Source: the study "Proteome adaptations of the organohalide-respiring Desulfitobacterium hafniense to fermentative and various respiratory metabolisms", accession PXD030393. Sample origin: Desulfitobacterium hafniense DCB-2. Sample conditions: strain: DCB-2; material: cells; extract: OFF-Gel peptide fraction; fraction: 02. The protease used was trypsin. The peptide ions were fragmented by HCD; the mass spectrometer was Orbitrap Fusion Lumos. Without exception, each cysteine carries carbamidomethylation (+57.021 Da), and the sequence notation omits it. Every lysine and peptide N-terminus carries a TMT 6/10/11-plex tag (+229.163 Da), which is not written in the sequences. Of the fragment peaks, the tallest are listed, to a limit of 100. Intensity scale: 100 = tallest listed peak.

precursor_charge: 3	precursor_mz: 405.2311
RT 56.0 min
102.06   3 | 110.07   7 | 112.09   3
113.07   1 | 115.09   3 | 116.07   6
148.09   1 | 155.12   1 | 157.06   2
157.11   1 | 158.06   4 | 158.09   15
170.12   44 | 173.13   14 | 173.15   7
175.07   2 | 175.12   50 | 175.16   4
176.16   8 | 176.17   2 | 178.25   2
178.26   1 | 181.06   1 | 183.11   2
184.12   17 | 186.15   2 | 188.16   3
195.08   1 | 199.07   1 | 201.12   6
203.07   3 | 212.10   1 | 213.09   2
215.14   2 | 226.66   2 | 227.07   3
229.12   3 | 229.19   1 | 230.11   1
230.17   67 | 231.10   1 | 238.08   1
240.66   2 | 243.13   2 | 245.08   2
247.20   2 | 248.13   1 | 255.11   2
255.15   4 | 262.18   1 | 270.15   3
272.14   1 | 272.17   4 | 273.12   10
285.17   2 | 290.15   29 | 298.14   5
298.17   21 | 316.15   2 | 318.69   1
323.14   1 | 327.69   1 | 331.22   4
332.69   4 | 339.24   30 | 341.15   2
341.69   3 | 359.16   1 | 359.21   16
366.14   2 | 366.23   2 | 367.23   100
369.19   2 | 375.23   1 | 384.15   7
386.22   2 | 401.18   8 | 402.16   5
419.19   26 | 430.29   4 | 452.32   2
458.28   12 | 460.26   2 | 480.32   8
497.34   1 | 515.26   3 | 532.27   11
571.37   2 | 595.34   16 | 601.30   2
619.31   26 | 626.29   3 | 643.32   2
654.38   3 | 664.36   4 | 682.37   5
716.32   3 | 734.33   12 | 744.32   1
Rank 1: EVIQENPR
Confidence in the match: 0.99
Not ruled out: none close
PTMs: only the fixed ones
Elemental formula: C49[13C]4H89N14[15N]O17
Calculated monoisotopic mass: 1212.6665 Da
Precursor mass error: +4.1 ppm
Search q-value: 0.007
Protein match: Adenylosuccinate lyase (Dhaf_4928, B8G0I6)
Residues: 392-399
Assigned peaks: y1 +R at 175.12, y2 +P at 272.17, y3 +N at 386.22, y4 +E at 515.26, y5 +Q at 643.32, b1 +E at 359.21, b2 +V at 458.28, b3 +I at 571.37, y1-H2O at 157.11, y1-NH3 at 158.09, y2-NH3 at 255.15, y3-NH3 at 369.19, y5-NH3 at 626.29, a1 at 331.22, a2 at 430.29, imm(E) at 102.06, imm(R-NH3) at 112.09, tag ion at 230.17